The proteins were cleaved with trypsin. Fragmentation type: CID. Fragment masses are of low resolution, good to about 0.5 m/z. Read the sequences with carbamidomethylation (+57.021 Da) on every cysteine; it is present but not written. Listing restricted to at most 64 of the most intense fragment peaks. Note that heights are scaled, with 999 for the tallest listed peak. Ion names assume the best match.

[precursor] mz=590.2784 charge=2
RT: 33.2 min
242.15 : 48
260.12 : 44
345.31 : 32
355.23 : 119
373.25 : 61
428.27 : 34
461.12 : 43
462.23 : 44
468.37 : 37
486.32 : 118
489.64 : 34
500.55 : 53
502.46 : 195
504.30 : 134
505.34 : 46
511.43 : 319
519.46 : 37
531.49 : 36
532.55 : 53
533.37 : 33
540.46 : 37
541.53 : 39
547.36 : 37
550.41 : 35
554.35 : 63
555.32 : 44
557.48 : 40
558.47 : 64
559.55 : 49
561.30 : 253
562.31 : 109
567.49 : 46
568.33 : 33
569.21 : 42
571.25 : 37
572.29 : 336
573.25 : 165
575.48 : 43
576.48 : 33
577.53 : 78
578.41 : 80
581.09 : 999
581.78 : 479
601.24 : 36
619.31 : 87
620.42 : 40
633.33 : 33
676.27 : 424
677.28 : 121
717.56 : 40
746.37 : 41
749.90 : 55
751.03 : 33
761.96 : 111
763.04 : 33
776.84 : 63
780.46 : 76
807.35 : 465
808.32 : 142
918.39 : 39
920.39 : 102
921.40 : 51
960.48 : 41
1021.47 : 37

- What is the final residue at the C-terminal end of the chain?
  R, arginine.

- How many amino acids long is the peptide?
  Number of residues: 11.

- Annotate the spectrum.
  b3-H2O at 242.15, b3 at 260.12, a4 at 345.31, b4-H2O at 355.23, b4 at 373.25, b5-H2O at 486.32, y9-H2O 2+ at 502.46, b5 at 504.30, b5 isotope at 505.34, y9 2+ at 511.43, y5 at 561.30, y5 isotope at 562.31, p-H2O 2+ at 581.09, b6-H2O at 601.24, b6 at 619.31, b6 isotope at 620.42, y6 at 676.27, y6 isotope at 677.28, y7 at 807.35, y7 isotope at 808.32, b9 at 918.39, y8 at 920.39, y8 isotope at 921.40, y9 at 1021.47

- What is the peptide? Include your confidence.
  SATLMDPAMSR (secure)

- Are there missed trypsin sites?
  There are none.

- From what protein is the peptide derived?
  Uncharacterized protein (CHLRE_16g679900v5, A0A2K3CV53), residues 903 to 913.

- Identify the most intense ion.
  m/z 581.09 is identified as p-H2O 2+, representing the whole peptide after loss of water.

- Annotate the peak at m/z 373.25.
  At m/z 373.25 the ion is b4, which denotes the first 4 residues (SATL), charge 1+.